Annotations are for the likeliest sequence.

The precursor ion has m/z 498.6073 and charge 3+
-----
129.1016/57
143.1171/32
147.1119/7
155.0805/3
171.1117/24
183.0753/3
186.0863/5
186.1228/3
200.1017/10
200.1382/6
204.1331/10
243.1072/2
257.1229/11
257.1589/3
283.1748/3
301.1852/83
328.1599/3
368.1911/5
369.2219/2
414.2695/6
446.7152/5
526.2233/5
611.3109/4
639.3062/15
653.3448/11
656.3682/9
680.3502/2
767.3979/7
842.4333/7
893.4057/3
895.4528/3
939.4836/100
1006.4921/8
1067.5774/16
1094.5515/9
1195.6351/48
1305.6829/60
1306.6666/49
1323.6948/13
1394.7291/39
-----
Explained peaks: 147.1119 = y1+ +K; 204.1331 = y2+ +G; 301.1852 = y3+ +P; 414.2695 = y4+ +L; 656.3682 = y7+ +GGQ; 842.4333 = y9+ +GE; 939.4836 = y10+ +P; 1067.5774 = y11+ +K; 1195.6351 = y13+ +GA; 1323.6948 = y14+ +Q; 1394.7291 = y15+ +A; 171.1117 = b2+ +VA; 895.4528 = b10+; 129.1016 = y1-H2O+; 186.1228 = y2-H2O+; 283.1748 = y3-H2O+; 767.3979 = y8-H2O+; 1305.6829 = y14-H2O+; 1306.6666 = y14-NH3+; 653.3448 = y14-H2O++; 143.1171 = a2+; 155.0805 = int(PG); 186.0863 = int(QG); 200.1017 = int(AQ); 200.1382 = int(AK); 243.1072 = int(GGQ); 257.1229 = int(AQG); 257.1589 = int(GAK); 328.1599 = int(AQGA); 526.2233 = int(PGEGGQ)
Shortlist:
1) VAQGAKPGEGGQLPGK - 0.99
Modifications: none
Chemical formula: C64H108N20O21
Precursor error: +0.2 ppm
Matched intensity: 92%
Precursor neutral mass: 1492.800 Da

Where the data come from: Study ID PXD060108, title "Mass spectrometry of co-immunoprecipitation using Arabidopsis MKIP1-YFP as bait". The sample was prepared from Arabidopsis thaliana. Cleaved with trypsin. The spectra were recorded on Q Exactive. Where isotope peaks gave a fragment's charge, it was converted to its singly charged m/z.